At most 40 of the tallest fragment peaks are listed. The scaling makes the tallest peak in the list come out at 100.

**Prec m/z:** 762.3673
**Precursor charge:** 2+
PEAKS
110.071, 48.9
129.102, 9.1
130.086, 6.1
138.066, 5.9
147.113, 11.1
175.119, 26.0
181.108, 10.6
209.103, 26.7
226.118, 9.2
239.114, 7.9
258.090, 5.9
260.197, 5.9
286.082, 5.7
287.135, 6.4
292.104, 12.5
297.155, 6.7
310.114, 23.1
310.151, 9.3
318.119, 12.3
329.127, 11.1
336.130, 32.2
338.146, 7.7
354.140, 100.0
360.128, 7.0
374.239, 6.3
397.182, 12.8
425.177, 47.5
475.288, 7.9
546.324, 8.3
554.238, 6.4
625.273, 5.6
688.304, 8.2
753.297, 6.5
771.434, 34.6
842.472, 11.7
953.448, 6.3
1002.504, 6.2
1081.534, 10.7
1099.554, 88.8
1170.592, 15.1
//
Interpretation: DTHAPC(+57.02)APQATNLK (confidence 0.99)
Molecular formula: C63H102N20O22S; Monoisotopic mass: 1522.7198 Da; Precursor mass error: +0.1 ppm; Explained intensity: 83%; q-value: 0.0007; Precursor neutral mass: 1522.720 Da; Order not fixed by the main ion series: D1-H3, P8-Q9
Interpreted peaks:
110.071 Imm-H
129.102 y1-H2O
130.086 y1-NH3
147.113 y1
181.108 int. HA-CO
209.103 int. HA
226.118 int. PQ
239.114 int. TH
258.090 int. PC(+57.02)
260.197 y2
287.135 int. ATN
297.155 int. APQ
310.151 int. THA
329.127 int. APC(+57.02)
336.130 b3-H2O
354.140 b3
374.239 y3
397.182 a4
425.177 b4
475.288 y4
546.324 y5
554.238 int. PC(+57.02)APQ
625.273 int. PC(+57.02)APQA
753.297 b7
771.434 y7
842.472 y8
1002.504 y9
1081.534 y10-H2O
1099.554 y10
1170.592 y11

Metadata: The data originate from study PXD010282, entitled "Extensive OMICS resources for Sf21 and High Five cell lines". Species listed for the study: Spodoptera frugiperda and Trichoplusia ni. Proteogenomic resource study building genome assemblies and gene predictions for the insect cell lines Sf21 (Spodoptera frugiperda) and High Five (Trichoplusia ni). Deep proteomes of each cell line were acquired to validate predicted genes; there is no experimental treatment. Conditions of this sample: strain: Sf21; material: cells; extract: tryptic peptides, high pH reversed-phase prefractionated; method: MaxQuant Andromeda peak list, HCD FTMS. Enzymatic digestion was performed using trypsin. These are deconvoluted peaks, so an ion of higher charge, the precursor included, can appear at its 1+ m/z.